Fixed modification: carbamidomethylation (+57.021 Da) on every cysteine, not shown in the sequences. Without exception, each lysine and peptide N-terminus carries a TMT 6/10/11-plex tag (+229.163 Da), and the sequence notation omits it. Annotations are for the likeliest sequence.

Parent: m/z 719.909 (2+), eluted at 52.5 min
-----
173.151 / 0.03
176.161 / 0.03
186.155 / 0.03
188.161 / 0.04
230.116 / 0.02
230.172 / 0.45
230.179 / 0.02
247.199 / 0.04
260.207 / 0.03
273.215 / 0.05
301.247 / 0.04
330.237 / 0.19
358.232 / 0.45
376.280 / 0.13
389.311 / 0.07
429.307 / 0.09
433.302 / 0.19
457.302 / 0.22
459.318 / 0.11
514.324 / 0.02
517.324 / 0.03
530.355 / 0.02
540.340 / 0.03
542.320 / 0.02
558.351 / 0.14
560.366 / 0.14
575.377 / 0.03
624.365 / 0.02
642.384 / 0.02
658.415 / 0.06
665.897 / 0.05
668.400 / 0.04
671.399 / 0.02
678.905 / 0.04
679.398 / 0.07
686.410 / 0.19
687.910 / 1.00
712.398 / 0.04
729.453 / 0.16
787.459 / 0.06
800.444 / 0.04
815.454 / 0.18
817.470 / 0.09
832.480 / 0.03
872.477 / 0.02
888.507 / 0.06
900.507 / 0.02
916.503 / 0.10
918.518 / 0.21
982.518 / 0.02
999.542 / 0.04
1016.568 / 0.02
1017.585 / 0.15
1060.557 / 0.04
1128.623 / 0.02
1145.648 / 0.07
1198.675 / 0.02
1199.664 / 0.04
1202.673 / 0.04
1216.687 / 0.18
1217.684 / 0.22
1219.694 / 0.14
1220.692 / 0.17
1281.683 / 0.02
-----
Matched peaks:
ion	m/z
y1	376.280
y3	624.365
y6	982.518
b1	358.232
b2	457.302
b3	558.351
b4	686.410
b5	815.454
b6	916.503
y2-CH4SO	459.318
y3-CH4SO	560.366
y5-CH4SO	817.470
y6-CH4SO	918.518
y7-CH4SO	1017.585
b3-H2O	540.340
b4-H2O	668.400
b7-CH4SO	999.542
a1	330.237
a2	429.307
a3	530.355
a4	658.415
a5	787.459
a6	888.507
prec-CH4SO^2+	687.910
tag ion	230.172
Rank 1: QVTQETM(ox)K (prob. 99%)
Modifications: oxidation on M7
Monoisotopic mass: 1437.7903 Da
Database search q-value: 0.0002
Protein: Tryptophan--tRNA ligase (Dhaf_3426, B8FPL2)
Organism: Desulfitobacterium hafniense
Observed mass: 1437.803 Da

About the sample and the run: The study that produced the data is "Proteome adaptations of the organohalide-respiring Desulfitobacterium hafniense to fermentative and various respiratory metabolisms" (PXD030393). Organism(s): Desulfitobacterium hafniense DCB-2. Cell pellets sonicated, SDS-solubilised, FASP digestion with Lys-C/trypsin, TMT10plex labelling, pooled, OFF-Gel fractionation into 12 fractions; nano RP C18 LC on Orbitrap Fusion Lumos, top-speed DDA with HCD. The sample: strain: DCB-2; material: cells; extract: OFF-Gel peptide fraction; fraction: 07. Proteins were digested with trypsin. Fragmentation: HCD; instrument: Orbitrap Fusion Lumos.